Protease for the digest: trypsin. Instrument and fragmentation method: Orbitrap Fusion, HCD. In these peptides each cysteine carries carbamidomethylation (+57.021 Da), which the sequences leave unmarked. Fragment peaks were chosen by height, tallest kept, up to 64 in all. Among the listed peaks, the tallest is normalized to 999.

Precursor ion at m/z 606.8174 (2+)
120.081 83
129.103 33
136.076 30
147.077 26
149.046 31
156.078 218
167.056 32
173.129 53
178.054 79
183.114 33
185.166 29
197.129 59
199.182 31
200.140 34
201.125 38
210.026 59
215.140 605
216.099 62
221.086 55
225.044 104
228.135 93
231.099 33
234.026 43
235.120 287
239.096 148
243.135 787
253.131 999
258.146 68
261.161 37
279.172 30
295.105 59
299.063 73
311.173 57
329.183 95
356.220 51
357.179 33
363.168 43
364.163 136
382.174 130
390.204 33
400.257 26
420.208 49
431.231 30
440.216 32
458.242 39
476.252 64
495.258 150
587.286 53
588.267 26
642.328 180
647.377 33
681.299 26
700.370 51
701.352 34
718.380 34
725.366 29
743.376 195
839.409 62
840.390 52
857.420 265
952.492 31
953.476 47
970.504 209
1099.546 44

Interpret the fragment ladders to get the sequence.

The 2+ precursor ion, m/z 606.8174, has neutral mass 1211.620 Da.

y series, reading in from the C-terminus, initial value water plus a proton (19.018):
y1 156.078: +137.060 = H
y2 253.131: +97.053 = P
y3 382.174: +129.043 = E
y4 495.258: +113.084 = L/I
y5 642.328: +147.070 = F
y6 743.376: +101.048 = T
y7 857.420: +114.044 = N
y8 970.504: +113.084 = L/I
y9 1099.546: +129.042 = E
Beyond the last y ion, up to the whole peptide (MH+): 113.08 = L/I

The b series is read from the N-terminus and starts from a proton (1.007):
b2 243.135: +242.128 = a gap (could be E + L/I, or K + N, in either order)
b3 356.220: +113.085 = L/I
b(n) 718.380: +362.160 = an unassigned stretch

Match = LEINTFLEPH, mass (calc.) = 1211.619 Da. The masses do not tell L from I, so that choice is not read from the ladders.

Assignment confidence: confident
Peaks accounted for: 156.08: y1+, 253.13: y2+, 382.17: y3+, 495.26: y4+, 642.33: y5+, 743.38: y6+, 857.42: y7+, 970.50: y8+, 1099.55: y9+, 243.14: b2+, 356.22: b3+, 718.38: b6+, 235.12: y2-H2O+, 364.16: y3-H2O+, 725.37: y6-H2O+, 839.41: y7-H2O+, 840.39: y7-NH3+, 420.21: y7-H2O++, 952.49: y8-H2O+, 953.48: y8-NH3+, 700.37: b6-H2O+, 701.35: b6-NH3+, 215.14: a2+, 200.14: int. IN-CO, 216.10: int. NT, 228.14: int. IN, 261.16: int. FL, 311.17: int. INT-H2O, 329.18: int. INT, 357.18: int. EIN, 363.17: int. NTF, 390.20: int. FLE, 476.25: int. INTF, 120.08: immonium F